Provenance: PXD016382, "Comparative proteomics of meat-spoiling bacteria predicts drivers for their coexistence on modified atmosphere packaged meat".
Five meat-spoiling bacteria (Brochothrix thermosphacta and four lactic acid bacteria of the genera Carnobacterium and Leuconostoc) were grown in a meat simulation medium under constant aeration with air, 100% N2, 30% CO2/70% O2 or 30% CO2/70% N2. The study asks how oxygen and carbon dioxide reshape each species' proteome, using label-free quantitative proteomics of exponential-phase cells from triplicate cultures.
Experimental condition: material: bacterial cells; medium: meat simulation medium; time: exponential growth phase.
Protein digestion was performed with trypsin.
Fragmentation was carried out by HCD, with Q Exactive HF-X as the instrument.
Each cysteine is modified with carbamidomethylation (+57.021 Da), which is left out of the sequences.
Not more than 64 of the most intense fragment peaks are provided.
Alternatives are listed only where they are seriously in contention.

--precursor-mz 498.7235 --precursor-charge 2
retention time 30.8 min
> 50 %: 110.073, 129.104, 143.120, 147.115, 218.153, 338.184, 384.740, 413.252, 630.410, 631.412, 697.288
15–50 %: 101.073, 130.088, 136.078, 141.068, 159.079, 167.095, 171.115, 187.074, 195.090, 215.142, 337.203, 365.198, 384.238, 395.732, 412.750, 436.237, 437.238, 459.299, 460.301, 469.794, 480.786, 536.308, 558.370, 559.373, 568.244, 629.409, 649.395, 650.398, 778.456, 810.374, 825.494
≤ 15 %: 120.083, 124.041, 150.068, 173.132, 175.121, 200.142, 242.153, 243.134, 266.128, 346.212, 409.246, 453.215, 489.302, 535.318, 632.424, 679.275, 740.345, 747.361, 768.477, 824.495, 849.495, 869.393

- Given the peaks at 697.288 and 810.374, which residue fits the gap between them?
  The step is 113.086; leucine or isoleucine (L/I) has residue mass 113.084 and matches it.

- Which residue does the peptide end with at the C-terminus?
  It is arginine (R).

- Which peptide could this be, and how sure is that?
  * GEIEDDYR | high

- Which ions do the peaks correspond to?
  imm. Y	136.078
a2	159.079
y1	175.121
b2	187.074
y2	338.184
y3	453.215
y4	568.244
y5-H2O	679.275
y5	697.288
y6	810.374
Another precursor seems to contribute: GLGHAVLQAK [z=2] - y1 147.115, b2 171.115, y2 218.153, y3 346.212, b4 365.198, b5 436.237, y4 459.299, y5 558.370, y6 629.409